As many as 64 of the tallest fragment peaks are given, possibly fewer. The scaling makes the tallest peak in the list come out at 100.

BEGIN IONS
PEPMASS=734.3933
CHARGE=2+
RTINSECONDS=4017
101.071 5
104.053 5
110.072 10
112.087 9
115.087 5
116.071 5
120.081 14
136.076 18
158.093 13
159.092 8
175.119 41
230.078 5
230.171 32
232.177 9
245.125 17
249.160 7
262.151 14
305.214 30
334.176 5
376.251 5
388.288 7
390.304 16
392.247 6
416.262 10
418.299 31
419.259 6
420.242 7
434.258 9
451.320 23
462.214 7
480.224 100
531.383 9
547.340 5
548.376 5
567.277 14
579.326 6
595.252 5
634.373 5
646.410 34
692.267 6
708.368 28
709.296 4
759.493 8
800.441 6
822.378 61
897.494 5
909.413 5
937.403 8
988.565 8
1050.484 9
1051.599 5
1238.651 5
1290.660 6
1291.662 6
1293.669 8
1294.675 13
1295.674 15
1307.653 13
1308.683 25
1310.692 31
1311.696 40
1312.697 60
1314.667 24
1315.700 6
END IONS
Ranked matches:
1) [+304.2071]-LLDINDSMSR [99%]
Chemical formula: C55[13C]7H107N15[15N]2O21S
Share of listed intensity explained: 46%
Measured neutral mass: 1466.772 Da
Assignments: 480.224 = y4, 822.378 = y7, 175.119 = y1, 646.410 = b3, 418.299 = b1, 305.214 = intact tag, 245.125 = y2-NH3, 390.304 = a1, 262.151 = y2, 158.093 = y1-NH3, 531.383 = b2, 112.087 = immonium R-NH3, 1050.484 = y9, 759.493 = b4, 937.403 = y8, 1293.669 = b9, 988.565 = b6, 462.214 = y4-H2O, 692.267 = y6-NH3, 104.053 = immonium M, 595.252 = y5, 230.078 = ND internal, 709.296 = y6

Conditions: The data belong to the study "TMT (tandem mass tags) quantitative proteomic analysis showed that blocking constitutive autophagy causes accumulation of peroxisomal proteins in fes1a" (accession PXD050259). organism=Arabidopsis thaliana. Conditions of this sample: material: seedlings; medium: MS solid medium. Digestion of the proteins employed trypsin. The peptide ions were fragmented by HCD; the mass spectrometer was Q Exactive HF.